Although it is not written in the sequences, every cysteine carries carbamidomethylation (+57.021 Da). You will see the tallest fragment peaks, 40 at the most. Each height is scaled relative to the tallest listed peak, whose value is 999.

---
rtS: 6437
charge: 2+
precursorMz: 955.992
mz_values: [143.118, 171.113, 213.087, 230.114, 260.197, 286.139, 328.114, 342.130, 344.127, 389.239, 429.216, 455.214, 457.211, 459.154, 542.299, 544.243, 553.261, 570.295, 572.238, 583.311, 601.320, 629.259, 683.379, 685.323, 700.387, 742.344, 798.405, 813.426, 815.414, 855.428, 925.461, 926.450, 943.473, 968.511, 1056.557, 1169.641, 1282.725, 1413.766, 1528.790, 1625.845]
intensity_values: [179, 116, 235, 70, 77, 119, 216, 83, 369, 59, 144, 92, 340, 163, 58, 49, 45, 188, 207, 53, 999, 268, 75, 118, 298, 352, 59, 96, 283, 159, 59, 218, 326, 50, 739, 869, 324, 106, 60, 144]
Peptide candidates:
* GIDPDMIILQDVPDELK, probability 99%
PTMs: none
Molecular formula: C84H139N19O29S
Calculated mass: 1909.9707 Da
Intensity explained: 91%
Bonds covered: 13 of 16
Ions assigned:
| m/z | ion |
|---|---|
| 143.118 | a2 |
| 171.113 | b2 |
| 213.087 | internal DP |
| 260.197 | y2 |
| 286.139 | b3 |
| 328.114 | internal DPD |
| 342.130 | internal PDE |
| 344.127 | internal PDM |
| 389.239 | y3 |
| 455.214 | internal PDEL |
| 457.211 | internal PDMI |
| 459.154 | internal DPDM |
| 570.295 | internal PDMII |
| 583.311 | y5-H2O |
| 601.320 | y5 |
| 629.259 | b6 |
| 683.379 | internal PDMIIL |
| 700.387 | y6 |
| 742.344 | b7 |
| 813.426 | y14++ |
| 815.414 | y7 |
| 855.428 | b8 |
| 925.461 | y8-H2O |
| 926.450 | y8-NH3 |
| 943.473 | y8 |
| 968.511 | b9 |
| 1056.557 | y9 |
| 1169.641 | y10 |
| 1282.725 | y11 |
| 1413.766 | y12 |
| 1528.790 | y13 |
| 1625.845 | y14 |

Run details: The sample was prepared from Methylocystis hydrogenophila. Cell pellets lysed by sonication in 2% sodium deoxycholate with TCEP at 95 °C, alkylated with iodoacetamide, digested with LysC and trypsin, SDC removed with TFA, C18 desalted; label-free LC-MS/MS on Q Exactive. Recorded for this sample: strain: SC2; material: cells. Peptides were produced with trypsin as the protease. The data come from Q Exactive.